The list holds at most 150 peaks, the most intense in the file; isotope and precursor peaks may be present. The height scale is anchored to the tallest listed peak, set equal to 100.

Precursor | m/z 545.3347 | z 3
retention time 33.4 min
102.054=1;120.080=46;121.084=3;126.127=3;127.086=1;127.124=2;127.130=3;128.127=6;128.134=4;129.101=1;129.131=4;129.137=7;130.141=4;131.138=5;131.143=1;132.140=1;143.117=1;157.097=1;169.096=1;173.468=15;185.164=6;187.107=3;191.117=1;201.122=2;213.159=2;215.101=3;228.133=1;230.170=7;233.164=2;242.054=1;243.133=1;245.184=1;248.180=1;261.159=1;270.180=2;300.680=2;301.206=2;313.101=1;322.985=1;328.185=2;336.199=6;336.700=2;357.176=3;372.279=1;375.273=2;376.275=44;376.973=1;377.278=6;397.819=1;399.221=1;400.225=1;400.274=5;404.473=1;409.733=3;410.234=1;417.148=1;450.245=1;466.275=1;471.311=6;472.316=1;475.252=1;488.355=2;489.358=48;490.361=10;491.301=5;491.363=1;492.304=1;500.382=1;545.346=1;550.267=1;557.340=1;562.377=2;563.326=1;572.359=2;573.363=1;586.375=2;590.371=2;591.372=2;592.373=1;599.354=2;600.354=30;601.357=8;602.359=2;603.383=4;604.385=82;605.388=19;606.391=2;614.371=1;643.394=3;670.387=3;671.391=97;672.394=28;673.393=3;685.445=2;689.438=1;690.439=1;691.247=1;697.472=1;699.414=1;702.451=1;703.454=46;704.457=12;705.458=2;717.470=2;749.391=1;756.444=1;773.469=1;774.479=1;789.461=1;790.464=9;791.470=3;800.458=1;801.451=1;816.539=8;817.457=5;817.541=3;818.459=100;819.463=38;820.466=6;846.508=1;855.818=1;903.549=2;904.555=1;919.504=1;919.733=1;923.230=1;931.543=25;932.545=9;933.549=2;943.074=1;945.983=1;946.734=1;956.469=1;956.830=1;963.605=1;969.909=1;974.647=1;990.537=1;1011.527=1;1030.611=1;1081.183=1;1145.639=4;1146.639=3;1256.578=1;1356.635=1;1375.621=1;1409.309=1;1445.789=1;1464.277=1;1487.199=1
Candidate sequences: {"[+229.1629]-AVAEAFLVDLK[+229.1629]": "99%"}
Theoretical neutral mass: 1632.9856 Da; Mass error: -2.1 ppm; Share of listed intensity explained: 87%; Protein match: Kinase (CTHT_0035620, G0S6Z8); Protein positions: 228-238
Peak identities:
y(1) +K[+229.1629]	376.28
y(2) +L	489.36
y(2)++	245.18
y(3) +D	604.39
y(4) +V	703.45
y(5) +L	816.54
y(6) +F	963.61
b(1) +[+229.1629]-A	301.21
b(2) +V	400.27
b(3) +A	471.31
b(4) +E	600.35
b(5) +A	671.39
b(6) +F	818.46
b(7) +L	931.54
b(8) +V	1030.61
b(9) +D	1145.64
y(3)-H2O	586.38
y(4)-H2O	685.45
a(2)	372.28
a(4)	572.36
a(5)	643.39
a(6)	790.46
a(7)	903.55
LV-CO internal	185.16
VD-CO internal	187.11
LV internal	213.16
VD internal	215.10
FL-CO internal	233.16
FL internal	261.16
LVD internal	328.19
FLVD internal	475.25
Imm-E	102.05
Imm-F	120.08
intact tag	230.17
tag reporter	126.13
tag reporter	127.12
tag reporter	127.13
tag reporter	128.13
tag reporter	128.13
tag reporter	129.13
tag reporter	129.14
tag reporter	130.14
tag reporter	131.14
tag reporter	131.14
Imm-F isotope	121.08
tag reporter isotope	132.14
y(1) isotope	377.28
b(3) isotope	472.32
y(2) isotope	490.36
y(2) 2nd isotope	491.36
a(4) isotope	573.36
b(4) isotope	601.36
b(4) 2nd isotope	602.36
y(3) isotope	605.39
y(3) 2nd isotope	606.39
b(5) isotope	672.39
b(5) 2nd isotope	673.39
y(4) isotope	704.46
y(4) 2nd isotope	705.46
a(6) isotope	791.47
y(5) isotope	817.54
b(6) isotope	819.46
b(6) 2nd isotope	820.47
a(7) isotope	904.56
b(7) isotope	932.55
b(7) 2nd isotope	933.55
b(9) isotope	1146.64

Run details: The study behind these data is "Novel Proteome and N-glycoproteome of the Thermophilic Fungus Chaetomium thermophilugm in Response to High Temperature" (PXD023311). The biological material was derived from Thermochaetoides thermophila. Sample conditions: strain: CGMCC 3.17990; material: mycelium; medium: CCM medium; time: 3 days growth; temperature: 30, 50 and 55 °C mixed in one TMT set; fraction: 9. Protease for the digest: trypsin. The mass spectrometer used was Q Exactive Plus, with HCD as the fragmentation method.